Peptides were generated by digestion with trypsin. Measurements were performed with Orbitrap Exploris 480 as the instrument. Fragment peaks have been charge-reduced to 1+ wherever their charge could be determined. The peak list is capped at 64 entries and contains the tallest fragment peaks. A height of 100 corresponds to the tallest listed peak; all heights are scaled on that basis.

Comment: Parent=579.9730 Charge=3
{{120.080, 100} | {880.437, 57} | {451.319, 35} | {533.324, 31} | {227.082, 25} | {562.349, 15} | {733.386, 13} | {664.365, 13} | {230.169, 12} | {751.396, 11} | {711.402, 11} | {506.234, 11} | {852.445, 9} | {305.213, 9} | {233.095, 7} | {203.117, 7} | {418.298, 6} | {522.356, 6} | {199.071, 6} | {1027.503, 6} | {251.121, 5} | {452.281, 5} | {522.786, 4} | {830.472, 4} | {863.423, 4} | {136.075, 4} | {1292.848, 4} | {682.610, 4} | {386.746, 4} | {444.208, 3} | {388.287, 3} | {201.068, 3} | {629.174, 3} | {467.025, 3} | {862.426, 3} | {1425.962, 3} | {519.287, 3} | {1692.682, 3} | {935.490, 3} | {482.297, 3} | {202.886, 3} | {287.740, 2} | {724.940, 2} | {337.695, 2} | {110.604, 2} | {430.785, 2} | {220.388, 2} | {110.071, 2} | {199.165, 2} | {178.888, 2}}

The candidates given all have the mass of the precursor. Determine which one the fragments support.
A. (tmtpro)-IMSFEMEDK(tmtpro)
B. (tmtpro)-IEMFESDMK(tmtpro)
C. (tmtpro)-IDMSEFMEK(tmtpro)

C - (tmtpro)-IDMSEFMEK(tmtpro). Compare the matched b and y ions: 2 for A, 2 for B and 8 for C.

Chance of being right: 99%
Assignments:
| m/z | ion |
|---|---|
| 451.319 | y1 |
| 711.402 | y3 |
| 418.298 | b1 |
| 533.324 | b2 |
| 664.365 | b3 |
| 751.396 | b4 |
| 880.437 | b5 |
| 1027.503 | b6 |
| 562.349 | y2-H2O |
| 733.386 | b4-H2O |
| 862.426 | b5-H2O |
| 852.445 | a5 |
| 120.080 | imm F |
| 305.213 | tag ion |